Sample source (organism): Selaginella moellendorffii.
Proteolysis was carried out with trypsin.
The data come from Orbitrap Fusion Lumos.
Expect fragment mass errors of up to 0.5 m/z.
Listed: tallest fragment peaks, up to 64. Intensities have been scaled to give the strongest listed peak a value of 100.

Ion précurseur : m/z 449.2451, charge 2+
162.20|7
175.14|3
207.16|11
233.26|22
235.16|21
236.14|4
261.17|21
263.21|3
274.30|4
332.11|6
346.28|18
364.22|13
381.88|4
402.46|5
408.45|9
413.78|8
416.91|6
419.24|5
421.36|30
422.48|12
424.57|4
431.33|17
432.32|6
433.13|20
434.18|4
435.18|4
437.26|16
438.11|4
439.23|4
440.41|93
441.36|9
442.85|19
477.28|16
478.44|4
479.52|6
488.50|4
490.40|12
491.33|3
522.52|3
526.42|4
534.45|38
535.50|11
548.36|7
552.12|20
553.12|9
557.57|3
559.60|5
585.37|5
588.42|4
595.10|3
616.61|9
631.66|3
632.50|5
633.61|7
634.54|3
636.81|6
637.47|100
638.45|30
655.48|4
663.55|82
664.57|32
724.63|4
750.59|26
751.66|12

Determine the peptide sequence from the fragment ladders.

For the precursor at m/z 449.2451 in charge state 2+, the neutral mass is 896.476 Da.

Start at 19.018 (water plus a proton) and follow the y series from the C-terminus:
y1 175.14: +156.12 = R
y2 274.30: +99.16 = V
y3 421.36: +147.06 = F
y4 534.45: +113.09 = L/I
y5 663.55: +129.10 = E
y6 750.59: +87.04 = S
Intact peptide (MH+) less the final y ion: 146.89 = F

Starting from a proton (1.007), the b series reads from the N-terminus:
b? 235.16: +234.15 = a gap (residues unknown)
b? 364.22: +129.06 = E
b? 477.28: +113.06 = L/I
The gap from the last b ion to the whole peptide (MH+, less water) is 402.19, which corresponds to a gap (residues unknown)

Peptide: FSEIFVR | calculated mass: 896.476 Da. The steps do not tell L from I, so the letters chosen there are not shown by the ladders.

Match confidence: confident, 99%
Assignments:
y1 175.14
y2 274.30
y3 421.36
y4 534.45
y5 663.55
y6 750.59
b2 235.16
b3 364.22
b4 477.28
b3-H2O 346.28
a2 207.16
precursor-H2O(2+) 440.41
b4 isotope 478.44
y4 isotope 535.50
y5 isotope 664.57
y6 isotope 751.66